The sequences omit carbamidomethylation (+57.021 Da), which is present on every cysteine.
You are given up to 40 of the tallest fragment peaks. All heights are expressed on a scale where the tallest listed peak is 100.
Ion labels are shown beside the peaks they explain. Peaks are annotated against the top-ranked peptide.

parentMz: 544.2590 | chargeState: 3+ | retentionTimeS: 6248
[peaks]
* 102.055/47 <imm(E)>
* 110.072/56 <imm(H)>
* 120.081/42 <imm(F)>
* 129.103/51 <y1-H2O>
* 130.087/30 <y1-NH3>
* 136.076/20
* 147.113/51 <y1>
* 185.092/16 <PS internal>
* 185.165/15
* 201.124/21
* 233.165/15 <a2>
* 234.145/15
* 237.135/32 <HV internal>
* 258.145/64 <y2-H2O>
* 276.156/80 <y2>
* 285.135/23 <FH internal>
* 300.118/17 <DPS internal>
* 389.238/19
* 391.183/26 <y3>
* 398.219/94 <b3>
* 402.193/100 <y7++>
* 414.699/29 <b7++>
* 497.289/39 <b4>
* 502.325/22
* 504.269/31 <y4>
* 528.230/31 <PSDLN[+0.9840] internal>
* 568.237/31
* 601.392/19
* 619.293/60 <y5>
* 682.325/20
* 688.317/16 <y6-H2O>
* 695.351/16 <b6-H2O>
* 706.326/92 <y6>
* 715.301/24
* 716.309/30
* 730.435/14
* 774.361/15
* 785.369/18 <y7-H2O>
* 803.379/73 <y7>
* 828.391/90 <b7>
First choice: LFHVSEDPSDLN[+0.9840]EK
Est. probability: 0.99
Formula: C71H107N17O27; Calculated mass: 1629.7522 Da; Precursor error: +1.8 ppm; Cleavages seen: 9 of 13; Protein match: Glycogen debranching enzyme (AGL, P35573); Position in protein: 1338-1351; Species: Homo sapiens; Precursor neutral mass: 1629.755 Da; Residues whose order the peaks leave open: L1-H3, S5-D7

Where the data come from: Organism of origin: Homo sapiens. Recorded for this sample: method: Q Exactive, LC-MS/MS. Proteins were cut into peptides with trypsin. Note that fragmentation was by HCD.